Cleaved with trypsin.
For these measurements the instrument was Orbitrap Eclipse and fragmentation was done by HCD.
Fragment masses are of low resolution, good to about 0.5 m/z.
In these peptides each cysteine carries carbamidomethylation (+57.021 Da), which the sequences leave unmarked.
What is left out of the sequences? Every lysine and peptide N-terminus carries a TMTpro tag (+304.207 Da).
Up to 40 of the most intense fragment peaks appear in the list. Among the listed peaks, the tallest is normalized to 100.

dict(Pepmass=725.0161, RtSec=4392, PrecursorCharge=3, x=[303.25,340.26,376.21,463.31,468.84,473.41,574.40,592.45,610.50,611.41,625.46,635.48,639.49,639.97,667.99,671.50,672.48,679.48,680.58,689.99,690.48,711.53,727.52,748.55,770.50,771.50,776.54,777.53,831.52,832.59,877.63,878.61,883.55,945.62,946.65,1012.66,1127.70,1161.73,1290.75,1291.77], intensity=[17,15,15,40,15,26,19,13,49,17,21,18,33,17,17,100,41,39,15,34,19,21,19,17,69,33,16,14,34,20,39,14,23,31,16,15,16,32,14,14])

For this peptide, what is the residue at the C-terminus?
The residue is arginine (R).

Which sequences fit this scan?
ASFCLEDTNCPTGLQR, 99%

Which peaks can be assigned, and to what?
{"303.25": "y2+ +QR", "473.41": "y4+ +GL", "574.40": "y5+ +T", "671.50": "y6+ +P", "831.52": "y7+ +C", "945.62": "y8+ +N", "1161.73": "y10+ +DT", "1290.75": "y11+ +E", "463.31": "b2+ +AS", "610.50": "b3+ +F", "770.50": "b4+ +C", "883.55": "b5+ +L", "1012.66": "b6+ +E", "1127.70": "b7+ +D", "592.45": "b3-H2O+", "611.41": "b3+ isotope", "672.48": "y6+ isotope", "771.50": "b4+ isotope", "832.59": "y7+ isotope", "946.65": "y8+ isotope", "1291.77": "y11+ isotope"}

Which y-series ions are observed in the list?
y2, y4, y5, y6, y7, y8, y10 and y11.

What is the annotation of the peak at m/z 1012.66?
m/z 1012.66, ion b6+, the first 6 residues (ASFCLE), charge 1+.

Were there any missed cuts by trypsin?
It has none.